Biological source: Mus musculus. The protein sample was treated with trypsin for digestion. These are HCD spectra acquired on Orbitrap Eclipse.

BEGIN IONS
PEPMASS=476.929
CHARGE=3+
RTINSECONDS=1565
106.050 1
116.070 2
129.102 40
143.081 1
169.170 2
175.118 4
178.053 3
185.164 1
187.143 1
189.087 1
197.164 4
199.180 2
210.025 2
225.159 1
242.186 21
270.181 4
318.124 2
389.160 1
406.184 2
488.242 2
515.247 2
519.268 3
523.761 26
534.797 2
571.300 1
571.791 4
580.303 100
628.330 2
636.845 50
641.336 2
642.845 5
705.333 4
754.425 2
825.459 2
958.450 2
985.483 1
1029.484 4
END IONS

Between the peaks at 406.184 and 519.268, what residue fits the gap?
The gap equals 113.084 and corresponds to leucine or isoleucine (L/I), which has a residue mass of 113.084.

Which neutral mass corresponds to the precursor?
1427.765 Da, the result of (m/z minus 1.00728) times 3.

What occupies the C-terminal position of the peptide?
That is arginine (R).

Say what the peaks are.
{"a1": 129.102, "y1": 175.118, "a2": 242.186, "b2": 270.181, "y2-NH3": 318.124, "y3-NH3": 389.160, "y3": 406.184, "y8++": 488.242, "y9-NH3++": 515.247, "y4": 519.268, "y9++": 523.761, "y10-H2O++": 571.300, "y10-NH3++": 571.791, "y10++": 580.303, "y11-NH3++": 628.330, "y11++": 636.845, "y6": 705.333, "y8-NH3": 958.450, "y9-NH3": 1029.484}

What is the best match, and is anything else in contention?
(carb)-ILIANRGEIAC(cam)R (strong)

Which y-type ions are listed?
y1, y3, y4, y6, y8, y9, y10 and y11.

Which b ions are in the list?
b2.

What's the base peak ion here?
Ion y10++ is the peak at m/z 580.303: the last 10 residues (IANRGEIACR), charge 2+.

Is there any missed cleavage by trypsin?
1, on the C-terminal side of R6.